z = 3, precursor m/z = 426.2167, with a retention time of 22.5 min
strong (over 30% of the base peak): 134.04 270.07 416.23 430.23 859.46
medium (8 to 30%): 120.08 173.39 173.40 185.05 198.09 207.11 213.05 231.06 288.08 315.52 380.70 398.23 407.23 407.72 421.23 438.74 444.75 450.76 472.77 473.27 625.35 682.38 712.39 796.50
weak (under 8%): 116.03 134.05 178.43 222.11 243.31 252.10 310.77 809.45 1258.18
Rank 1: IKHVM(ox)SFIGND
Posterior probability: 90%
PTMs: oxidation on M5
Molecular formula: C56H89N15O17S
Bond coverage: 4 of 10
Protein match: Gamma-aminobutyraldehyde dehydrogenase (prr, A0A0D8FY51)
Protein positions: 467-477
Taxon: Ferrimicrobium acidiphilum
Fragment assignments: b7 2+ = 430.23 | b7 = 859.46 | y1 = 134.04 | y2-NH3 = 231.06 | b7-H2O 2+ = 421.23 | immonium F = 120.08 | y3-NH3 = 288.08 | b5 = 625.35 | b6 = 712.39 | y1-H2O = 116.03

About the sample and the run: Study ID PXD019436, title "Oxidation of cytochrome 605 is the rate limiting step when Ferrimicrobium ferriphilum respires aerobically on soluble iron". Sample origin: Ferrimicrobium acidiphilum DSM 19497. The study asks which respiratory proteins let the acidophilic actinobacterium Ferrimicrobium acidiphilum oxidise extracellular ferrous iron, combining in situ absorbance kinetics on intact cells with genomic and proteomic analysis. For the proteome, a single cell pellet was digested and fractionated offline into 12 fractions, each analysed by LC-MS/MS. Experimental condition: run type: fraction series; strain: DSM 19497; material: cells; fraction: basic reverse phase fraction 10. For digestion, trypsin was used. Acquisition: HCD on Orbitrap Fusion.